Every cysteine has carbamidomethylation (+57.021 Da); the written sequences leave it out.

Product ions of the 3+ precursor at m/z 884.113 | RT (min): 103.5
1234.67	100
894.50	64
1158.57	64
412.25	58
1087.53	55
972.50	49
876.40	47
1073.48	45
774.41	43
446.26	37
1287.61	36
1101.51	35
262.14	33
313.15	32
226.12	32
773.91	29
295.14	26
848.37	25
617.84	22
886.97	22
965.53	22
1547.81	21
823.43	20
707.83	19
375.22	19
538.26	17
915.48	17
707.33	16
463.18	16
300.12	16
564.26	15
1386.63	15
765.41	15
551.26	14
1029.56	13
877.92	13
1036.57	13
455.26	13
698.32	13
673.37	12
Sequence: MHPISPGSAPQPSQ(deam)PTAAPTAAAAPPAK
Posterior probability: 65%
Lower-ranked matches: MHPISPGSAPQ(deam)PSQPTAAPTAAAAPPAK (15%)
Localization is not certain.
Labelled peaks (top candidate):
* 295.14 = int. QPS-H2O
* 313.15 = int. QPS
* 412.25 = y4
* 538.26 = int. PGSAPQ
* 617.84 = y14(2+)
* 765.41 = y17-H2O(2+)
* 774.41 = y17(2+)
* 886.97 = y19(2+)
* 894.50 = y10
* 965.53 = y11
* 1036.57 = y12
* 1234.67 = y14
* 1287.61 = b13
* 1547.81 = y17

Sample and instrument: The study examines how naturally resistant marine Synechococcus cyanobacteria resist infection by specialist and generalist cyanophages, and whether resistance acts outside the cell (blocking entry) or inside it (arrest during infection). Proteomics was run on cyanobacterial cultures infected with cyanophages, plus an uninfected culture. The sample: organism: Synechococcus; treatment: cyanophage infection. The digestion used trypsin. Recorded with HCD fragmentation (instrument: Q Exactive).